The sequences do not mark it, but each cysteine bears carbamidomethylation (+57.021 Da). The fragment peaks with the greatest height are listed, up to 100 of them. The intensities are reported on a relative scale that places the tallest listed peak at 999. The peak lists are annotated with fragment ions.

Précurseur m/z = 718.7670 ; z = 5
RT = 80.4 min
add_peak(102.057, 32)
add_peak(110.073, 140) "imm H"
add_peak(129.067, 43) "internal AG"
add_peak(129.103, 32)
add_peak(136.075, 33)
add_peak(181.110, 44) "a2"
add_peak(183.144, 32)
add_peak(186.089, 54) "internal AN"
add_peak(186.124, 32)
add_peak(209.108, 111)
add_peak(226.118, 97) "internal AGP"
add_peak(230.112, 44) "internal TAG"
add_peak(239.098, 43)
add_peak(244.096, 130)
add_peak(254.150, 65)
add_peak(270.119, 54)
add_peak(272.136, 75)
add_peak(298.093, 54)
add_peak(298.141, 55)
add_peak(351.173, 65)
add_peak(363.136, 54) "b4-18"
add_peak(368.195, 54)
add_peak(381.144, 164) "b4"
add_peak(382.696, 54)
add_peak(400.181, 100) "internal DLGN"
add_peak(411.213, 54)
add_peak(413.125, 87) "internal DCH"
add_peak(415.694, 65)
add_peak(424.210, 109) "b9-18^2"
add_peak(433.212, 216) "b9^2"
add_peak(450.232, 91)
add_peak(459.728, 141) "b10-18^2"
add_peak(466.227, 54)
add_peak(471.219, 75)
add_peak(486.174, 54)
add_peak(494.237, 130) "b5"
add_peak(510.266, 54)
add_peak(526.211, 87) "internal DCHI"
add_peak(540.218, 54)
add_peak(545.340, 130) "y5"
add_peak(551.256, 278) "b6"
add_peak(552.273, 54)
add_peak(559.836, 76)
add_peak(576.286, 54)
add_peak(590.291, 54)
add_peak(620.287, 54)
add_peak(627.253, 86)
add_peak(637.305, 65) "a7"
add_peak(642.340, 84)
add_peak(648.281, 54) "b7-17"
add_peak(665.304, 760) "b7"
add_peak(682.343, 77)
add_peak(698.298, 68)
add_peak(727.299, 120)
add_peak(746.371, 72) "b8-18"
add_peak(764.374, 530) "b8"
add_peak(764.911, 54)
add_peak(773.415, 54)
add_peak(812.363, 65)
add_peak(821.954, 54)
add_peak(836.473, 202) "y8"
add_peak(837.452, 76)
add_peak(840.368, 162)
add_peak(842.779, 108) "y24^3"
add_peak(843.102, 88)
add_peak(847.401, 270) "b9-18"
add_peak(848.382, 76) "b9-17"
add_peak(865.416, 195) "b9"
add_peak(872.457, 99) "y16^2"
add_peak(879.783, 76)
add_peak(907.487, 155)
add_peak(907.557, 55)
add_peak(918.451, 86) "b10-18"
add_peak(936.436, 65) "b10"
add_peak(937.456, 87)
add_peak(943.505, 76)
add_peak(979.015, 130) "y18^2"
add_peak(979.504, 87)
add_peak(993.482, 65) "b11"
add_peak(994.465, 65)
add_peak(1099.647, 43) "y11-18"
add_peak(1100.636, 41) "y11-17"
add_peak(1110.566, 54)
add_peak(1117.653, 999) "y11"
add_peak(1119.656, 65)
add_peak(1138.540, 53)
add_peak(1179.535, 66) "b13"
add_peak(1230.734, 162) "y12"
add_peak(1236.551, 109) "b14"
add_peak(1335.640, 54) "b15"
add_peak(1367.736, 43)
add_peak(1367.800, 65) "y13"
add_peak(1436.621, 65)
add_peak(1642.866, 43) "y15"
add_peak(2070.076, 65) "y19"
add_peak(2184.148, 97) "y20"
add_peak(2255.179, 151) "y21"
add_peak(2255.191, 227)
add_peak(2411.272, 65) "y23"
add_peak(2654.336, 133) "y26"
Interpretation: HAGDLGNVTAGADGVANINVTDCHIPLAGPHSIIGR
How sure: 99%
Chemical formula: C152H245N49O50S | Precursor mass error: +3.6 ppm | Explained intensity: 64% | Backbone bonds with an ion: 22 of 35 | Precursor neutral mass: 3588.799 Da | Residues the ladder does not order: H1-D4, N19-V20, D22-C23, P26-A28, G29-H31, S32-R36

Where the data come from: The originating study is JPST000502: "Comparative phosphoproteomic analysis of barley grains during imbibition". Recorded for this sample: organism: Hordeum vulgare; strain: Golden Promise; material: embryo; extract: phosphopeptide enrichment (HAMMOC, titania). The digesting enzyme was trypsin. Data were collected on TripleTOF 5600.